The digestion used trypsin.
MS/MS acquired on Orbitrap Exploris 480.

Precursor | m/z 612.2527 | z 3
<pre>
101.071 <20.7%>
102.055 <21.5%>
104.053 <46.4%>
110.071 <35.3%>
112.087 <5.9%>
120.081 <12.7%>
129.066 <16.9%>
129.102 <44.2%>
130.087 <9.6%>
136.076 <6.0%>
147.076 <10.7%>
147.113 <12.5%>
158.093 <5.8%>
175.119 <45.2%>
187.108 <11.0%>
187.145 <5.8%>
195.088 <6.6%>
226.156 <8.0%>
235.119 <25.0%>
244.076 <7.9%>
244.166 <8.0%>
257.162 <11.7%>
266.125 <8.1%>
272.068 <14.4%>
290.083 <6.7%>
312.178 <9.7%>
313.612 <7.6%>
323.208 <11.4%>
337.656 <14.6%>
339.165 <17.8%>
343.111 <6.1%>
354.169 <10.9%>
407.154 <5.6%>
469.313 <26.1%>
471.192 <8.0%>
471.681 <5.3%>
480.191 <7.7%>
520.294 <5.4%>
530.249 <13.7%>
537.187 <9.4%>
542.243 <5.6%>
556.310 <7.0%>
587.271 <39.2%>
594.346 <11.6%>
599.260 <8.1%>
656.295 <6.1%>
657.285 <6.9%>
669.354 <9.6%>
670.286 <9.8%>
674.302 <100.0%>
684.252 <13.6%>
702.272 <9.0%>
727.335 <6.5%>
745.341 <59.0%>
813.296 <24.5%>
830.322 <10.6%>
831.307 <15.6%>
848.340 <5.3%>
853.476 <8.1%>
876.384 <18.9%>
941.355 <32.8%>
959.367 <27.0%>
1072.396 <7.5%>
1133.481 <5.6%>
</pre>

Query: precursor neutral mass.
The m/z less the proton mass (1.00728), all multiplied by 3, is 1833.736 Da.

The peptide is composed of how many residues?
16 residues.

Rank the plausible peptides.
EC[Carbamidomethyl]AGHFEQMASGSMHR (prob. 99%)

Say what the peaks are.
immonium Q = 101.071, a1 = 102.055, immonium M = 104.053, immonium H = 110.071, immonium R-NH3 = 112.087, immonium F = 120.081, AG internal = 129.066, y1-NH3 = 158.093, y1 = 175.119, GH internal = 195.088, AGH internal = 266.125, b2-H2O = 272.068, b2 = 290.083, y2 = 312.178, y6^2 = 337.656, b3-H2O = 343.111, b7-H2O^2 = 407.154, b8-NH3^2 = 471.681, b8^2 = 480.191, y4 = 530.249, b5-H2O = 537.187, y5 = 587.271, y6-H2O = 656.295, y6-NH3 = 657.285, y6 = 674.302, b6-H2O = 684.252, b6 = 702.272, y7-H2O = 727.335, y7 = 745.341, b7-H2O = 813.296, b7 = 831.307, y8 = 876.384, b8-H2O = 941.355, b8 = 959.367, b9-H2O = 1072.396, y10 = 1133.481

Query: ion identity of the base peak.
Peak m/z 674.302 -> y6: the last 6 residues (SGSMHR), charge 1+.

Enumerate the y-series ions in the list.
y1, y2, y4, y5, y6, y7, y8 and y10.

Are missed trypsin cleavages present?
No, none.